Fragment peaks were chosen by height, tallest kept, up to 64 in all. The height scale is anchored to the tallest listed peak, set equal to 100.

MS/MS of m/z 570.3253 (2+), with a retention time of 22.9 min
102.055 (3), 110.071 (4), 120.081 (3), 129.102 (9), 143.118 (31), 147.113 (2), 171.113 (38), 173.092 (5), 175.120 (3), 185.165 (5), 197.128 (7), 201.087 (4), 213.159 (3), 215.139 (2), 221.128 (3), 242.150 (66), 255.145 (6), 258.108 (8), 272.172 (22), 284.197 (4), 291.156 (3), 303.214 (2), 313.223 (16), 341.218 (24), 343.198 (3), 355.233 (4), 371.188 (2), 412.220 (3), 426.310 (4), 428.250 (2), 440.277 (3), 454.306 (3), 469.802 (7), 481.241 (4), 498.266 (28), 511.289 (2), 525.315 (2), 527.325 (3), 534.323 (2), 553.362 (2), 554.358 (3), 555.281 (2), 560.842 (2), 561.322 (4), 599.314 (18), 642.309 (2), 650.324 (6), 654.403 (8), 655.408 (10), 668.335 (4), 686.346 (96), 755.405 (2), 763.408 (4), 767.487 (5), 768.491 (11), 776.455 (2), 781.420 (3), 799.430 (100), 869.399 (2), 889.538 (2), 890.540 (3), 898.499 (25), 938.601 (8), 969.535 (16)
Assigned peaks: y(1) +R at 175.120, y(2) +P at 272.172, y(4) +PE at 498.266, y(5) +T at 599.314, y(6) +S at 686.346, y(7) +I at 799.430, y(8) +V at 898.499, y(9) +A at 969.535, b(2) +GL at 171.113, b(3) +A at 242.150, b(4) +V at 341.218, b(5) +I at 454.306, y(2)-NH3 at 255.145, y(4)-NH3 at 481.241, y(5)-H2O(2+) at 291.156, y(6)-H2O at 668.335, y(7)-H2O at 781.420, a(2) at 143.118, a(4) at 313.223, a(5) at 426.310, precursor-H2O(2+) at 561.322, int VI-CO at 185.165, int VI at 213.159, int LAV at 284.197, immonium E at 102.055
Putative peptide: GLAVISTPEPR
Estimated confidence: confident
Theoretical neutral mass: 1138.6346 Da
Share of listed intensity explained: 77%
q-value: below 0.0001
From protein: Ribosome-recycling factor (frr, B2UKL9)

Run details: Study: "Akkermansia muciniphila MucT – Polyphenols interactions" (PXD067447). Sample species: Akkermansia muciniphila ATCC BAA-835. Conditions of this sample: strain: MucT (ATCC BAA-835); material: cells; medium: basal medium; treatment: vehicle control; time: 21 h. Proteins were digested with trypsin. These are HCD spectra acquired on Orbitrap Exploris 480.